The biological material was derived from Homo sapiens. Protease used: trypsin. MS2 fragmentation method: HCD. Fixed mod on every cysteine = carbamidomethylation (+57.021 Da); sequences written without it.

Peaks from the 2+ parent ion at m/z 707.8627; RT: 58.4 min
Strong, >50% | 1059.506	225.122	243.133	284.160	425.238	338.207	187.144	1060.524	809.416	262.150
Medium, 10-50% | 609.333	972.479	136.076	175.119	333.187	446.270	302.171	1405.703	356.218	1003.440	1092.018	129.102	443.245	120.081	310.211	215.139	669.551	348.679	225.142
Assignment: [Acetyl]-VTISYAEYIASR (99%)
Modifications: acetylation on the N-terminus
Formula: C64H99N15O21
Explained intensity: 77%
Bonds covered: 9 of 11
Source protein: AMMECR1-like protein (AMMECR1L, Q6DCA0)
Position in protein: 280-291
Residues the ladder does not order: V1-T2, A6-E7
Marked peaks: y1 175.119, y2 262.150, y3 333.187, y4 446.270, y5 609.333, y7 809.416, y8 972.479, y9 1059.506, b2 243.133, b3 356.218, b4 443.245, b2-18 225.122, b3-18 338.207, b4-18 425.238, a2 215.139, internal TIS-18 284.160, internal TIS 302.171, imm Y 136.076